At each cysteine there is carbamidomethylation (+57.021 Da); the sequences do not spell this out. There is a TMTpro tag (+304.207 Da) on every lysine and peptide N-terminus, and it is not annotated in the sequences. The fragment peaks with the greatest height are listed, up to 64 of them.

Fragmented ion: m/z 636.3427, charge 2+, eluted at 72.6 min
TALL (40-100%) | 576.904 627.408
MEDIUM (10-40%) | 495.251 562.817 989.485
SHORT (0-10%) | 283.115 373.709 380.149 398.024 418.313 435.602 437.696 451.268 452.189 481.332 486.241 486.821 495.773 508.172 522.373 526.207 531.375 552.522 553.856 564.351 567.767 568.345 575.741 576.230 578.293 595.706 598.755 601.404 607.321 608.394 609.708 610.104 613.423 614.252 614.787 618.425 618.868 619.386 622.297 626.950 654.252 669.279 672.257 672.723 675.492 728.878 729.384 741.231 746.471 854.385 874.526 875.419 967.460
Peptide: LLSGAQDYT (prob. 0.80)
Neutral mass: 1270.671 Da
Assigned peaks: 531.38 b2, 618.43 b3, 874.53 b6, 746.47 b5, 418.31 b1, 526.21 y4, 854.39 y8, 380.15 y3-18, 654.25 y6

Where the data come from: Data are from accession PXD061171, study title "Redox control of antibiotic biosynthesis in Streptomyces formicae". The sample originates from Streptomyces formicae. The sample: material: whole-cell biomass; medium: SFM agar; time: 5 days growth. Protease for the digest: trypsin. The peptide ions were fragmented by CID; the mass spectrometer was Orbitrap Eclipse.